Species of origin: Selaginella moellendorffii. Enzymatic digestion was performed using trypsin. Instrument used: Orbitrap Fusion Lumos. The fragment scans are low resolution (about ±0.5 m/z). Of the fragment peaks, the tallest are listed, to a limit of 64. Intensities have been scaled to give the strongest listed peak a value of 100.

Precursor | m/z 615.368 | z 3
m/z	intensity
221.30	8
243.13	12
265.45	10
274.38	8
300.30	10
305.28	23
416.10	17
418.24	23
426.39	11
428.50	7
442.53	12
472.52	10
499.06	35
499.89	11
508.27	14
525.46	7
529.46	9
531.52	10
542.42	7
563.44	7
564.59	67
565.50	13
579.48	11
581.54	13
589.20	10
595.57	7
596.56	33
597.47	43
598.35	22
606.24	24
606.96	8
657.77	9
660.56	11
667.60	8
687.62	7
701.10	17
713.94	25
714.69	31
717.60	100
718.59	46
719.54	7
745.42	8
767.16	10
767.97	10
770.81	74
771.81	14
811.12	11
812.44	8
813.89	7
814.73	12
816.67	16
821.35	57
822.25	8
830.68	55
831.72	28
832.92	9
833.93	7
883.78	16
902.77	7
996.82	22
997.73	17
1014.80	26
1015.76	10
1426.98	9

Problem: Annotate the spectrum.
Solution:
305.28,y3
531.52,y5
660.56,y6
717.60,y7
830.68,y8
416.10,y8^2
472.52,y9^2
426.39,b4
596.56,b6
667.60,b7
814.73,b8
1014.80,b10
508.27,b10^2
564.59,b11^2
657.77,b13^2
1426.98,b14
713.94,b14^2
770.81,b15^2
821.35,b16^2
701.10,y14-H2O^2
579.48,b6-NH3
442.53,b9-H2O^2
499.06,b10-H2O^2
718.59,y7+i
831.72,y8+i
1015.76,b10+i

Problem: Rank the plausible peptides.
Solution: LAQLGIAFSIIGELITGK (99%)

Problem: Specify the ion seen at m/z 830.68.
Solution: The ion y8 gives the peak at m/z 830.68; it corresponds to the last 8 residues (IGELITGK), charge 1+.